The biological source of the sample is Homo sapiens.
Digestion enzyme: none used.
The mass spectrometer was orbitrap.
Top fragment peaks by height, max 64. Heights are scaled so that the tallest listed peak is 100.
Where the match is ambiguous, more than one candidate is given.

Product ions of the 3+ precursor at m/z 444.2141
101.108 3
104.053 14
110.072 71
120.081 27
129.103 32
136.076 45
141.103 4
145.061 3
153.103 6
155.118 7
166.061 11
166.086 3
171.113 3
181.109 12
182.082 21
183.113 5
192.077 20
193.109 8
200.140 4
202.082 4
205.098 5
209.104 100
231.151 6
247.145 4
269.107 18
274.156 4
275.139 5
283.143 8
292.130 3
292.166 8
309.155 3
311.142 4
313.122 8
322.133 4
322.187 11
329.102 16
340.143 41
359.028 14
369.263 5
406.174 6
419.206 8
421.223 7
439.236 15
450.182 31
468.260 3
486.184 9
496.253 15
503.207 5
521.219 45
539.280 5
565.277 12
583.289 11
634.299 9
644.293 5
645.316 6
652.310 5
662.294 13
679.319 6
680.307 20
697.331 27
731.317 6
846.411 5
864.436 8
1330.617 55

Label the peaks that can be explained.
209.10 is internal-AH; 110.07 is imm. H; 521.22 is y4; 136.08 is imm. Y; 340.14 is internal-AHM; 450.18 is y3; 697.33 is b6; 120.08 is imm. F; 182.08 is y1; 680.31 is b6-NH3; 269.11 is internal-HM; 496.25 is b4; 439.24 is b3; 104.05 is imm. M; 565.28 is b5-H2O; 181.11 is internal-AH-CO; 583.29 is b5; 322.19 is internal-IAH; 634.30 is y5; 313.12 is y2; 292.17 is b2; 283.14 is b5-H2O++; 421.22 is b3-H2O; 679.32 is b6-H2O; 731.32 is y6-NH3; 406.17 is internal-FGSN; 205.10 is internal-FG; 275.14 is b2-NH3; 503.21 is y4-H2O; 311.14 is internal-YF; 274.16 is b2-H2O; 202.08 is internal-SN; 145.06 is internal-GS; 292.13 is internal-FGS; 468.26 is a4; 101.11 is a1

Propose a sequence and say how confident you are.
KYFGSNIAHMY
Assignment confidence: 0.99
Next best: none

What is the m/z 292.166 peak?
m/z 292.166 is labelled b2, which refers to the first 2 residues (KY), charge 1+.